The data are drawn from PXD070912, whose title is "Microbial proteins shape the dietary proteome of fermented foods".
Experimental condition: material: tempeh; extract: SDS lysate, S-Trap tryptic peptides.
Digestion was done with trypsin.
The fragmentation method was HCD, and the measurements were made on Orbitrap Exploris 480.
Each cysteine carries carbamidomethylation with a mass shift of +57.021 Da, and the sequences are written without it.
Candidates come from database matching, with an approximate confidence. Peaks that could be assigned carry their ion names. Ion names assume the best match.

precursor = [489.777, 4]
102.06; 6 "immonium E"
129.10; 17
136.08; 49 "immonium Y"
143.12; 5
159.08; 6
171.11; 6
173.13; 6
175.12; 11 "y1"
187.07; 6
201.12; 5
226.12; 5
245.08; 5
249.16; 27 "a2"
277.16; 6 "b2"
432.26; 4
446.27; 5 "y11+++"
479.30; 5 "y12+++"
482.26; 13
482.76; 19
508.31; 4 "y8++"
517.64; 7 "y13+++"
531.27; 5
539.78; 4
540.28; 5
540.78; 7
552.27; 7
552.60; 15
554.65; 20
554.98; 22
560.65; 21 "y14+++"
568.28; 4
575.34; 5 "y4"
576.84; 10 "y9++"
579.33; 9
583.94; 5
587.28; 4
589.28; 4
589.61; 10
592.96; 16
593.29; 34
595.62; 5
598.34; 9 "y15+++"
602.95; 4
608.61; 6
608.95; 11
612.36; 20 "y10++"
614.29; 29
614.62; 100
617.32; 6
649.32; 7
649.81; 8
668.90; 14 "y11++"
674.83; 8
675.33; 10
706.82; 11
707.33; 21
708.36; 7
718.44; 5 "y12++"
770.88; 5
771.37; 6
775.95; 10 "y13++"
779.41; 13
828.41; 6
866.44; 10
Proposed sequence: YLEDVLAHKQAIPFRR 0.99
Theoretical neutral mass: 1955.0741 Da
Explained intensity: 28%
Order taken from the database: K9-I12, P13-R15
Apparently also in the isolation window: LSAEFGSLR (2+, m/z 490.27): b2 201.12, y4 432.26, y5 579.33, y7 779.41, y8 866.44